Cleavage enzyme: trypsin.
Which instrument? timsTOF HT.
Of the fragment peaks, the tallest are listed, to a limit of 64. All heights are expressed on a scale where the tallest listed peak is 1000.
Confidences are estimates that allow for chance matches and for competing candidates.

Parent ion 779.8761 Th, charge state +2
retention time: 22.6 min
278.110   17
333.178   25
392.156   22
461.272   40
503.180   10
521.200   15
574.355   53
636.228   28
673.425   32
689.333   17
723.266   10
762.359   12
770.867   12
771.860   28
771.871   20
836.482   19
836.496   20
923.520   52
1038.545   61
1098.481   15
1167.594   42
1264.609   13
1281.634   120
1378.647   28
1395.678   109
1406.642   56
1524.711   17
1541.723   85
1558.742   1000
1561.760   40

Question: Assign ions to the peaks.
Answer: 333.18 (y_3), 461.27 (y_4), 574.36 (y_5), 673.43 (y_6), 836.48 (y_7), 923.52 (y_8), 1038.55 (y_9), 1167.59 (y_10), 1281.63 (y_11), 1395.68 (y_12), 278.11 (b_2), 392.16 (b_3), 521.20 (b_4), 636.23 (b_5), 723.27 (b_6), 1098.48 (b_9), 1264.61 (y_11-NH3), 1378.65 (y_12-NH3), 689.33 (y_12-H2O 2+), 503.18 (b_4-H2O), 770.87 (precursor-H2O 2+), 1558.74 (precursor)

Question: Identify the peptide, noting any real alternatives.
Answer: YNNEDSYVIKGEK [near certain]

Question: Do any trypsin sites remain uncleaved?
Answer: 1, C-terminal to K10.